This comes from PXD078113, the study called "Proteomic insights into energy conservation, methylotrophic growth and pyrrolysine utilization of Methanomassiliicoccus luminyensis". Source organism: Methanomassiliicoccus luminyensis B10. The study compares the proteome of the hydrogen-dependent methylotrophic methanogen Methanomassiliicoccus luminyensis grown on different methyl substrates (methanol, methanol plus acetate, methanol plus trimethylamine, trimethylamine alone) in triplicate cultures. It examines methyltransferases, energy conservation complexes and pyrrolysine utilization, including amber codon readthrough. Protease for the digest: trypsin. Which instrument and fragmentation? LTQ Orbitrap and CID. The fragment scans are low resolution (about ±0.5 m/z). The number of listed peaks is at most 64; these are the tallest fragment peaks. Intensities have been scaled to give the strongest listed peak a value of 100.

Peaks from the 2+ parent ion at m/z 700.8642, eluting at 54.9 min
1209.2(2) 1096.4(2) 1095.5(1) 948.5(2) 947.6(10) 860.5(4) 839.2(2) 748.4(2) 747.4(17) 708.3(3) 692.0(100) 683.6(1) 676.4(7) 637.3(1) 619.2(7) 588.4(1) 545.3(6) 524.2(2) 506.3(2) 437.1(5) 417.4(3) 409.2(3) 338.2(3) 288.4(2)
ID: QPEVSIAMQELR 0.99
Intensity explained: 88%
Bond coverage: 7 of 11
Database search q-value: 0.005
Protein: Transcriptional regulator, TrmB (MMINT_05580, R9T5S4)
Neutral mass: 1399.714 Da
Identified fragments: 692.0 is p-H2O 2+; 747.4 is y6; 947.6 is y8; 676.4 is y5; 545.3 is y4; 437.1 is b4-NH3; 860.5 is y7; 417.4 is y3; 708.3 is b7-NH3; 338.2 is b3-NH3; 524.2 is b5-NH3; 288.4 is y2; 948.5 is y8 isotope; 748.4 is y6 isotope; 1095.5 is b10-H2O